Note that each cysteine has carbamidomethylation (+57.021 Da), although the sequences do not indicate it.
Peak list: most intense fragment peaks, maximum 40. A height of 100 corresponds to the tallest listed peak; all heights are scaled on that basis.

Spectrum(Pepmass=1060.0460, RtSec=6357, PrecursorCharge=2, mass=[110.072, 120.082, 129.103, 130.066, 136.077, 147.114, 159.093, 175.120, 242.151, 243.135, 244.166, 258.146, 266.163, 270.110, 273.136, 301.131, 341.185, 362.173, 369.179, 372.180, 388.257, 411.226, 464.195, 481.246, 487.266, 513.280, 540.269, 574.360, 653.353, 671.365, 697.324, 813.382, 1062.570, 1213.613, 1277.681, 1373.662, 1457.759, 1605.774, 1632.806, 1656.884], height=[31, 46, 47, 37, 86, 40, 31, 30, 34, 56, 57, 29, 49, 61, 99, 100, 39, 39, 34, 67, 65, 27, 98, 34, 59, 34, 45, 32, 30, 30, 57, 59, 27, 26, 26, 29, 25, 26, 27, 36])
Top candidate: NWYAQSFQELTELHKPK
Reliability: 50%
Not ruled out: GLADRPPYLQEIYDNTPR selected as M+1, 10%
Neutral mass: 2118.077 Da
What each peak is (top candidate):
110.07	imm. H
120.08	imm. F
129.10	y1-H2O
136.08	imm. Y
147.11	y1
159.09	imm. W
244.17	y2
273.14	a2
301.13	b2
464.20	b3

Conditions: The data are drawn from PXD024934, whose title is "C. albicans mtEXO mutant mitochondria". Sample: Candida albicans. Sample conditions: material: isolated mitochondria; extract: FASP trypsin digest. Protease for the digest: trypsin. Setup: LTQ Orbitrap Elite, HCD.